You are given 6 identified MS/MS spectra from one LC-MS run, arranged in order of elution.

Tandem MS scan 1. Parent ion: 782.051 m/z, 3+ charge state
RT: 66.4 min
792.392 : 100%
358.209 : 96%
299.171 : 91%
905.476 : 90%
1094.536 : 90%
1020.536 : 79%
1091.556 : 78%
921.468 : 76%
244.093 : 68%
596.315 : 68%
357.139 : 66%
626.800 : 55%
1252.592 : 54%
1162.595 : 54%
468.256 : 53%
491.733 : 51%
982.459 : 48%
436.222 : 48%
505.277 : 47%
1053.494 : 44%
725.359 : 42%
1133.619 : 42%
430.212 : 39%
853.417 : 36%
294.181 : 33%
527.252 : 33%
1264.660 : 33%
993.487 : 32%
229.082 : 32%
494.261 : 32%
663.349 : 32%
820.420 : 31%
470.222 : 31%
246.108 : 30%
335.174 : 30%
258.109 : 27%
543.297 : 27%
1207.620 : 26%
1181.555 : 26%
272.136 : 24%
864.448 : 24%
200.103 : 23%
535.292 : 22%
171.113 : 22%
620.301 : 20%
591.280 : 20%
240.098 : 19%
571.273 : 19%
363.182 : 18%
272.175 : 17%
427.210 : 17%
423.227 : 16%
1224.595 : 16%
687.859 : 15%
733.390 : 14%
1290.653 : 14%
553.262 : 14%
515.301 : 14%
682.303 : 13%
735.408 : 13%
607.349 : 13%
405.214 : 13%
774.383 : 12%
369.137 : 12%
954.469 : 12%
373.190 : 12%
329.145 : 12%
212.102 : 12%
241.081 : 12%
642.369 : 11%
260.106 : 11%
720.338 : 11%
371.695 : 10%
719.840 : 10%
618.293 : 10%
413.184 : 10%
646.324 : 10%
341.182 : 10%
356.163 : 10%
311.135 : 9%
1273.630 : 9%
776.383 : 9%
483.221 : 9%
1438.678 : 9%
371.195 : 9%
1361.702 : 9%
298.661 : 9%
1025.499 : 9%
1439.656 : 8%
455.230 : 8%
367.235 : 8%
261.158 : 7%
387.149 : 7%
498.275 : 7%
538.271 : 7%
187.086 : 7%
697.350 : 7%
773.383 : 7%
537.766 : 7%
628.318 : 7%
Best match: RDPVQEQEAQAWIEQVTGMK picked at isotope +1 (prob. 0.99)
Monoisotopic mass: 2342.1325 Da | Intensity explained: 48% | Bonds covered: 15 of 19
Fragment annotation: AQ internal at 200.10, QE-H2O internal at 240.10, QE internal at 258.11, b2 at 272.14, b5^2+ at 298.66, QEA-H2O internal at 311.14, QEA internal at 329.15, y3 at 335.17, b6^2+ at 363.18, IEQ internal at 371.20, EQE internal at 387.15, b7^2+ at 427.21, y4 at 436.22, b4 at 468.26, b8-NH3^2+ at 483.22, b8^2+ at 491.73, b9^2+ at 527.25, y5 at 535.29, y9-NH3^2+ at 537.77, y9-NH3^2+ M+1 at 538.27, b10^2+ at 591.28, b5 at 596.32, b11^2+ at 626.80, y6-NH3 at 646.32, y6 at 663.35, b12^2+ at 719.84, b12^2+ M+1 at 720.34, b6 at 725.36, y7-H2O at 774.38, b13^2+ at 776.38, y7 at 792.39, b7 at 853.42, y8 at 905.48, b16^2+ at 954.47, b8 at 982.46, a9 at 1025.50, b9 at 1053.49, y9 at 1091.56, y10 at 1162.60, b10 at 1181.56, a11 at 1224.60, b11 at 1252.59, y11-NH3 at 1273.63, y11 at 1290.65, b12 at 1438.68

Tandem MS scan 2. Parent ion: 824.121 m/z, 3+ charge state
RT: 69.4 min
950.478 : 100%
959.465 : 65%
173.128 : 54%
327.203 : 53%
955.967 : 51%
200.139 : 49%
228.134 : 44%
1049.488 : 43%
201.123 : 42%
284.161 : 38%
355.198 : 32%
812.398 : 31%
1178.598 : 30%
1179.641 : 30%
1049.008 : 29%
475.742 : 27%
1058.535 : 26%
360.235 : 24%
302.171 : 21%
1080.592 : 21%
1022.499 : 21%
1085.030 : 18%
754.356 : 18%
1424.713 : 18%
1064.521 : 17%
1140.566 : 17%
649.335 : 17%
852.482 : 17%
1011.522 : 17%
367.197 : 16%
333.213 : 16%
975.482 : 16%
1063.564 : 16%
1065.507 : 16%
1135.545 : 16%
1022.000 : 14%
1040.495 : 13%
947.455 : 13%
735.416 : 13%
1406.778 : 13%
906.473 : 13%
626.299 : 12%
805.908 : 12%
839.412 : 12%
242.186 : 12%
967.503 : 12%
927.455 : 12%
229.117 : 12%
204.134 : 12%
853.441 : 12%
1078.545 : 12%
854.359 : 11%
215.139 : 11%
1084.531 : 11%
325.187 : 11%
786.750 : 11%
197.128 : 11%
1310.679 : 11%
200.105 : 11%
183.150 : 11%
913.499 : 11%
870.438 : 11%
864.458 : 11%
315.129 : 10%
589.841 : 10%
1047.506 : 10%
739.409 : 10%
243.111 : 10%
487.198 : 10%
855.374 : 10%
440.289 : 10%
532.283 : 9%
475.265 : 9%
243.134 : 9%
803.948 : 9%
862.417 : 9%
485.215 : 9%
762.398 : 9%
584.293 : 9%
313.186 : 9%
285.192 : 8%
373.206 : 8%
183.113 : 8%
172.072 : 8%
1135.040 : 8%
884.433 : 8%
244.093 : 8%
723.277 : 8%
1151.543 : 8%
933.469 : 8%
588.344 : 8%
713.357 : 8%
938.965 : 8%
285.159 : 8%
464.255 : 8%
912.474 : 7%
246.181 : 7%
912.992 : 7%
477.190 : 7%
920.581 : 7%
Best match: NLVIKPAALEELDLPVQC(cam)VYGK picked at isotope +1 (prob. 0.99)
Monoisotopic mass: 2468.3349 Da | Intensity explained: 26% | Bonds covered: 12 of 21
Fragment annotation: a2 at 200.14, y2 at 204.13, b2 at 228.13, PVQ internal at 325.19, b3 at 327.20, y3 at 367.20, b4 at 440.29, y8^2+ at 475.74, PVQC(cam) internal at 485.22, y9^2+ at 532.28, b11^2+ at 589.84, y5 at 626.30, y6 at 754.36, b9 at 920.58, y8 at 950.48, y9 at 1063.56, y10 at 1178.60, b13 at 1406.78

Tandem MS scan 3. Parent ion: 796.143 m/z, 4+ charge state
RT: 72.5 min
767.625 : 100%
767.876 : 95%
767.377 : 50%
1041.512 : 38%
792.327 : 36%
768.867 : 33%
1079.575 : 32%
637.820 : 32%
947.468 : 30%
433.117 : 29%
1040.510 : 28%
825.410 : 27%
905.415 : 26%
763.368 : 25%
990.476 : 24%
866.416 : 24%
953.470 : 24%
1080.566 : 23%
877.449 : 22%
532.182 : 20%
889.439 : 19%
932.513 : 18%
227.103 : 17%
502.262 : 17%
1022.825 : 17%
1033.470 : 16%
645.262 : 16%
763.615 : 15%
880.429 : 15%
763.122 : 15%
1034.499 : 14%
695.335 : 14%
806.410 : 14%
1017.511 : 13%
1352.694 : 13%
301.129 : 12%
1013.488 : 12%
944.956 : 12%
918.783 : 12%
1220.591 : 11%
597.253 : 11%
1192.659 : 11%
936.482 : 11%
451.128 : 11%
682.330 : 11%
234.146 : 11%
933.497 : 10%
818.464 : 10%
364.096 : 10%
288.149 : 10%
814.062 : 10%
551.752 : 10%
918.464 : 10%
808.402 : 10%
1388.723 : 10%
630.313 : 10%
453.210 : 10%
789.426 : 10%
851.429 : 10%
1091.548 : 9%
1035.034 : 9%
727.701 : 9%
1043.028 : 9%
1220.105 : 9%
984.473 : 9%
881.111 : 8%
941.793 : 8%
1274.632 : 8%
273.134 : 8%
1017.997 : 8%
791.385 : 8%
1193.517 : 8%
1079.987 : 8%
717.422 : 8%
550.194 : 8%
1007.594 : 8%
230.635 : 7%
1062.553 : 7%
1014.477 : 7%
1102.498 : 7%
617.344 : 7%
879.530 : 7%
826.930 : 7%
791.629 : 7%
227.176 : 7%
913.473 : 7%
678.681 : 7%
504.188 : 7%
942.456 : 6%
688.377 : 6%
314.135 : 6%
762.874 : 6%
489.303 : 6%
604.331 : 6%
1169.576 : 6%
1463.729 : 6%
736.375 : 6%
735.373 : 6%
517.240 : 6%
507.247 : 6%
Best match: LPESNSIEEFKQQLFDGVDLVTDDERR picked at isotope +2 (prob. 0.90); else LPESN(deam)SIEEFKQQLFDGVDLVTDDERR picked at isotope +1 (prob. 0.05)
The 1 Da shift has two readings: isotope or deamidation.
Monoisotopic mass: 3178.5419 Da | Intensity explained: 41% | Bonds covered: 18 of 26
Fragment annotation (first sequence): y3^2+ at 230.64, y4^2+ at 288.15, PES internal at 314.14, y8^2+ at 502.26, b11^2+ at 637.82, y17^3+ at 678.68, y12^2+ at 695.34, y18^3+ at 727.70, y26^4+ at 767.38, y26^4+ M+1 at 767.63, y26^4+ M+2 at 767.88, y13^2+ at 768.87, parent-NH3^4+ at 791.39, parent-NH3^4+ M+1 at 791.63, y14^2+ at 825.41, y21^3+ at 851.43, y22^3+ at 880.43, y15^2+ at 889.44, y23^3+ at 918.46, b16-NH3^2+ at 944.96, y24^3+ at 947.47, b16^2+ at 953.47, y25^3+ at 990.48, y17^2+ at 1017.51, y26^3+ at 1022.83, y20^2+ at 1220.11, b11 at 1274.63

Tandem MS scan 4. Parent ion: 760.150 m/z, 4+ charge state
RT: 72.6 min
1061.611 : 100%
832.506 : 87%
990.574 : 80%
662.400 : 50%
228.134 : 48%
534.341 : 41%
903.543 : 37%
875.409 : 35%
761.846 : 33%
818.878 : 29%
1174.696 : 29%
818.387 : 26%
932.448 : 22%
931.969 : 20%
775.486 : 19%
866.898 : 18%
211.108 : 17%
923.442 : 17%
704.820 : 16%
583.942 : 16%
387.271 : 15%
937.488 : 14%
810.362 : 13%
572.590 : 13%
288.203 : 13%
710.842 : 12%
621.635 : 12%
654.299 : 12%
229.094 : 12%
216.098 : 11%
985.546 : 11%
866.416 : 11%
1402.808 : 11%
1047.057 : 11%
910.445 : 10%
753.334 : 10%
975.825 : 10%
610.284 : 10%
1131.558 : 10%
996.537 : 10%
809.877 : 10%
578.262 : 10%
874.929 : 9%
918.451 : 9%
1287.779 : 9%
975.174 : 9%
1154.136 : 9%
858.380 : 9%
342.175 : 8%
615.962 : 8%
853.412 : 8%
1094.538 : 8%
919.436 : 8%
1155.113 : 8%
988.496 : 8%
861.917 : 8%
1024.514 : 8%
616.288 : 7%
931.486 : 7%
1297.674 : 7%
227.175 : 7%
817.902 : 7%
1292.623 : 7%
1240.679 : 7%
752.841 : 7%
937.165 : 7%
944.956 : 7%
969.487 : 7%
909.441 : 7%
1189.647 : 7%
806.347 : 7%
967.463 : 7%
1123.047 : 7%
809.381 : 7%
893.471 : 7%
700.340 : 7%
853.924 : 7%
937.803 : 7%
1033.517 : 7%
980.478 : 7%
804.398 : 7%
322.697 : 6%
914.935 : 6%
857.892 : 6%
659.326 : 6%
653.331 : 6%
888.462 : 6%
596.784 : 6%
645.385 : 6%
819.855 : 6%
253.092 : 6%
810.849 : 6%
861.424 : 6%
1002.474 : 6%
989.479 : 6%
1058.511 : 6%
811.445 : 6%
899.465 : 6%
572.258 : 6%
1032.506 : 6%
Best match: INNTDTATLTHSEVHDLIASAGLQFVLR picked at isotope +1 (prob. 0.98)
Monoisotopic mass: 3035.5676 Da | Intensity explained: 59% | Bonds covered: 20 of 27
Fragment annotation: b2-NH3 at 211.11, NT internal at 216.10, LI internal at 227.18, b2 at 228.13, NN internal at 229.09, HD internal at 253.09, y2 at 288.20, b3 at 342.18, y3 at 387.27, y4 at 534.34, b16^3+ at 583.94, b17^3+ at 621.64, b18^3+ at 659.33, y5 at 662.40, y6 at 775.49, b15-NH3^2+ at 809.38, b15-NH3^2+ M+1 at 809.88, b15^2+ at 817.90, y7 at 832.51, b16-NH3^2+ at 866.90, b16^2+ at 875.41, y8 at 903.54, b17-NH3^2+ at 923.44, y26^3+ at 937.17, y27^3+ at 975.17, b18^2+ at 988.50, y9 at 990.57, y18^2+ at 996.54, y19^2+ at 1047.06, b20-H2O^2+ at 1058.51, y10 at 1061.61, b21-NH3^2+ at 1094.54, b22-NH3^2+ at 1123.05, b22^2+ at 1131.56, y21^2+ at 1154.14, y11 at 1174.70, y22^2+ at 1189.65, y12 at 1287.78, y24^2+ at 1297.67, y13 at 1402.81

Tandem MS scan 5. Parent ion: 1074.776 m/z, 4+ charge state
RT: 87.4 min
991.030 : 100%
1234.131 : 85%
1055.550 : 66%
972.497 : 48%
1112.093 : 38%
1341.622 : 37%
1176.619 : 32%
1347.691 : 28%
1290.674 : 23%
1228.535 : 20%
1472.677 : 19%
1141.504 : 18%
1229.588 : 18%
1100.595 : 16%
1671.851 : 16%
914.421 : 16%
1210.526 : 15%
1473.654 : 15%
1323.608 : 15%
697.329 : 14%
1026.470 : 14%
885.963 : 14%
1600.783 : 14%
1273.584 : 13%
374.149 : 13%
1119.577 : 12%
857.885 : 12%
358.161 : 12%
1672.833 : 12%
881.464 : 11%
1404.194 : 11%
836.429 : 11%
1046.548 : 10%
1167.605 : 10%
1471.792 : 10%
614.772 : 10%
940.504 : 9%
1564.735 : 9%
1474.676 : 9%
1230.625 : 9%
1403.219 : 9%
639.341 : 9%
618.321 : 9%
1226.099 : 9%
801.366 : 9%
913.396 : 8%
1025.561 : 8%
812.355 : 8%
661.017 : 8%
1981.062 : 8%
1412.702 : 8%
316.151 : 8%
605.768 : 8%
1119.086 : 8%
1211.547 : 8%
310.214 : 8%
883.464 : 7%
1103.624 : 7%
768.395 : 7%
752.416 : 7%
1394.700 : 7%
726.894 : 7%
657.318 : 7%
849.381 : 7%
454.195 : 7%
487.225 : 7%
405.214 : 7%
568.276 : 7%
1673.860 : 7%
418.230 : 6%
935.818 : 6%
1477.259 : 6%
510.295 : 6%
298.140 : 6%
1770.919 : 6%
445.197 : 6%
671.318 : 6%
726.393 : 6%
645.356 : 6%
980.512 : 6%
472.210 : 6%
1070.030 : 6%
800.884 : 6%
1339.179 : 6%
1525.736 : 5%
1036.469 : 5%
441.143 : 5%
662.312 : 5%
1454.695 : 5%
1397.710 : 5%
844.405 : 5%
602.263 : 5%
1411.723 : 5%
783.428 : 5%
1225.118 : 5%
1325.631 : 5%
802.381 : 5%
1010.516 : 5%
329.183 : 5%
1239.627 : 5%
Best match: FKEYEDTLDSIMQNLDEIEPIVAEEIEKPTENLAEAK picked at isotope +2 (prob. 0.99)
Monoisotopic mass: 4293.0774 Da | Intensity explained: 71% | Bonds covered: 23 of 36
Fragment annotation: LDS-H2O internal at 298.14, PIV internal at 310.21, LDS internal at 316.15, y3-H2O at 329.18, LDE internal at 358.16, MQN internal at 374.15, b3 at 405.21, y4 at 418.23, DTLD internal at 445.20, PIVAE internal at 510.30, b4 at 568.28, b10-H2O^2+ at 605.77, b10^2+ at 614.77, PIVAEE internal at 639.34, y6 at 645.36, y18^3+ at 661.02, b11-H2O^2+ at 662.31, b11^2+ at 671.32, b5 at 697.33, b6 at 812.36, y15^2+ at 836.43, b14-NH3^2+ at 849.38, b14^2+ at 857.89, y16^2+ at 885.96, b7 at 913.40, b15^2+ at 914.42, y9 at 972.50, y18^2+ at 991.03, b8 at 1026.47, b17^2+ at 1036.47, y19-H2O^2+ at 1046.55, y19^2+ at 1055.55, parent-NH3^4+ at 1070.03, y10 at 1100.60, y20^2+ at 1112.09, b9 at 1141.50, y21-H2O^2+ at 1167.61, y21^2+ at 1176.62, b10-H2O at 1210.53, y22-H2O^2+ at 1225.12, b10 at 1228.54, y22^2+ at 1234.13, y23^2+ at 1290.67, b11-H2O at 1323.61, y24-NH3^2+ at 1339.18, b11 at 1341.62, y24^2+ at 1347.69, y25-NH3^2+ at 1403.22, y25^2+ at 1411.72, b12 at 1472.68, y26^2+ at 1477.26, y15 at 1671.85, y16 at 1770.92, y18 at 1981.06

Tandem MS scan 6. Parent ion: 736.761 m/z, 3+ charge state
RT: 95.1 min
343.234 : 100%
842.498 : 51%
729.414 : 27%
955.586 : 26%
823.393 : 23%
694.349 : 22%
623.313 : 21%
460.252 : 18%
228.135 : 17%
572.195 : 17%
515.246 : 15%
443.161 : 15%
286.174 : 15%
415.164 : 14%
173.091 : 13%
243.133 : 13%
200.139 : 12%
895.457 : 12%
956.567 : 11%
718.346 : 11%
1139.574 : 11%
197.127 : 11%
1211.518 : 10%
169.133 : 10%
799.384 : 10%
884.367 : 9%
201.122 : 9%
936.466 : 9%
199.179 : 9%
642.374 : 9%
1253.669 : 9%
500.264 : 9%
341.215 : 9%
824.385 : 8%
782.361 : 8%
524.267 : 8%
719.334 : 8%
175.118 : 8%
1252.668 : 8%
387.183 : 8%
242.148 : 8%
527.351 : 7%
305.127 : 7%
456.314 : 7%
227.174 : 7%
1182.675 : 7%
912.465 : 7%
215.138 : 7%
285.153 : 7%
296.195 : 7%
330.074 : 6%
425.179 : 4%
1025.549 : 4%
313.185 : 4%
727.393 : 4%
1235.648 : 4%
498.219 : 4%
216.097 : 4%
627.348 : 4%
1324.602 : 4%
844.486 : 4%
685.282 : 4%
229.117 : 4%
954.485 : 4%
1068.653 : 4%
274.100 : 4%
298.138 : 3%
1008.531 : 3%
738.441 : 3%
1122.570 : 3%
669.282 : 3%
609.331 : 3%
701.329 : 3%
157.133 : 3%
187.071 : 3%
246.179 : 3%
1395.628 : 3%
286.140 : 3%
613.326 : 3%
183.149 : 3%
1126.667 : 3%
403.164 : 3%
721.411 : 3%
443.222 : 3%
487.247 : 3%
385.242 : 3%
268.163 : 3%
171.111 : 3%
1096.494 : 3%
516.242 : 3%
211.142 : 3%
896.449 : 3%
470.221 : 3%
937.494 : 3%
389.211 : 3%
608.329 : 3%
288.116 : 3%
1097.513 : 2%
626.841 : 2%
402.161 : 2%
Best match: ADTNLGNLLLNLILSDAIPVK picked at isotope +1 (prob. 0.99)
Monoisotopic mass: 2206.2573 Da | Intensity explained: 44% | Bonds covered: 16 of 20
Fragment annotation: b2 at 187.07, y2 at 246.18, SDA internal at 274.10, NLG internal at 285.15, b3 at 288.12, y6-NH3^2+ at 313.19, NLL internal at 341.22, y3 at 343.23, LSDA internal at 387.18, b4 at 402.16, y4 at 456.31, a5 at 487.25, b5-NH3 at 498.22, b5 at 515.25, y5 at 527.35, y6 at 642.37, b7-NH3 at 669.28, y7 at 729.41, b8-NH3 at 782.36, b8 at 799.38, y8 at 842.50, b9-NH3 at 895.46, b9 at 912.47, y9 at 955.59, b10-NH3 at 1008.53, b10 at 1025.55, y10 at 1068.65, b11-NH3 at 1122.57, b11 at 1139.57, b12-NH3 at 1235.65, b12 at 1252.67, b12 M+1 at 1253.67

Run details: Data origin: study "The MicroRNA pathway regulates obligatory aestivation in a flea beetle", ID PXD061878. The sample under study is from Psylliodes chrysocephalus. Sample details: material: whole body, adult females (pool of 4). Cleaved with trypsin. Mass spectrometer Q Exactive, fragmentation HCD.